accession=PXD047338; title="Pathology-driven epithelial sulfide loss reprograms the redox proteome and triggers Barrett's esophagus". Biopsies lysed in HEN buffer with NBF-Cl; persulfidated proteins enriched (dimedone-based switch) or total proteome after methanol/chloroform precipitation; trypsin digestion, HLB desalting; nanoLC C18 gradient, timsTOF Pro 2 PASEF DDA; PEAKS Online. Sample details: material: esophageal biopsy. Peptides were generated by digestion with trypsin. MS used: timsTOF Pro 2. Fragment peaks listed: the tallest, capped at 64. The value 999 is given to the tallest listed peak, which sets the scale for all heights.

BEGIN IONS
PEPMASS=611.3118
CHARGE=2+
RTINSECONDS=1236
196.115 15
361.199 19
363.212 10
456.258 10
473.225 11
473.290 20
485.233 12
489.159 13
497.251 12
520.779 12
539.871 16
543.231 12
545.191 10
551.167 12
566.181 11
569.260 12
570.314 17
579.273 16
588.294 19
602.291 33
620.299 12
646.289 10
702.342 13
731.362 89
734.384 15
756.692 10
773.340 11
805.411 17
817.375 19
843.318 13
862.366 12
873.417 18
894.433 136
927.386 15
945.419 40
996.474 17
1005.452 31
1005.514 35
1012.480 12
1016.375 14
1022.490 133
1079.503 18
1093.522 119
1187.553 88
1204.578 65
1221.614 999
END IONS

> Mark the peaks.
1221.614,precursor
894.433,y7
1022.490,y8
1093.522,y9
731.362,y6
602.291,b5-H2O
1005.452,y8-NH3
473.290,y4
620.299,b5
456.258,y4-NH3

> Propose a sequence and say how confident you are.
KAQYEEIANR (0.99)